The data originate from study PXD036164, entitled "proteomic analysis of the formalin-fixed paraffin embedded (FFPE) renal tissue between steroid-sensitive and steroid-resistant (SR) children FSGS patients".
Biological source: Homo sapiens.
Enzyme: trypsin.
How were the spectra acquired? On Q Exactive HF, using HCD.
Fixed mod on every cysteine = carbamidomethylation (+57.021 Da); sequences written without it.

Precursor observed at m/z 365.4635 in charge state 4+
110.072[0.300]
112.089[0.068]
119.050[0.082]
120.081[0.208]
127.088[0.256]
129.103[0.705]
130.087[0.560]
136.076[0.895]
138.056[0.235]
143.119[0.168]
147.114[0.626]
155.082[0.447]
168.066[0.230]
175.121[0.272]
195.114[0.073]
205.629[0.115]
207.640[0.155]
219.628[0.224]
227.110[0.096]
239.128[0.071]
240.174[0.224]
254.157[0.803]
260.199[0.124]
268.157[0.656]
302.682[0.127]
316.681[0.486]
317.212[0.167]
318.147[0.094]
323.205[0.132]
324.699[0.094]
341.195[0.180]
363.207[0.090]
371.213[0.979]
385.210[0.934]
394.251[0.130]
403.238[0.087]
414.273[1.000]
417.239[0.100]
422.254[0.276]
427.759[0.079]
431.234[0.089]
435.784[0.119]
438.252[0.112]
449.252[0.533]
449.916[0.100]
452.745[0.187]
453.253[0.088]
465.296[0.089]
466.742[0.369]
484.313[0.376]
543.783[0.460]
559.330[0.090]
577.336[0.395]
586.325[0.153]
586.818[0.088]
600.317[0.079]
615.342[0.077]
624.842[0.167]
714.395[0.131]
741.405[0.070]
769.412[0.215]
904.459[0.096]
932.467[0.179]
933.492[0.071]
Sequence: LPSRPPPHYPGIK
Match confidence: high, 99%
Mods: none; Formula: C69H107N19O16; Calculated monoisotopic mass: 1457.8143 Da; Cleavages seen: 8 of 12; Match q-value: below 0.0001; Protein: Dysferlin (DYSF, O75923); Position in protein: 189-201; Taxon: Homo sapiens; Precursor neutral mass: 1457.825 Da; Residues whose order the peaks leave open: S3-P6, P10-G11
Fragment ions:
- 110.07: imm(H)
- 112.09: imm(R-NH3)
- 129.10: y1-H2O
- 130.09: y1-NH3
- 136.08: imm(Y)
- 147.11: y1
- 207.64: y4^2
- 260.20: y2
- 318.15: int YPG
- 324.70: b6^2
- 341.20: int PSR
- 414.27: y4
- 438.25: b12^3
- 449.25: y12^3
- 577.34: y5
- 600.32: b11^2
- 624.84: y11^2
- 714.40: y6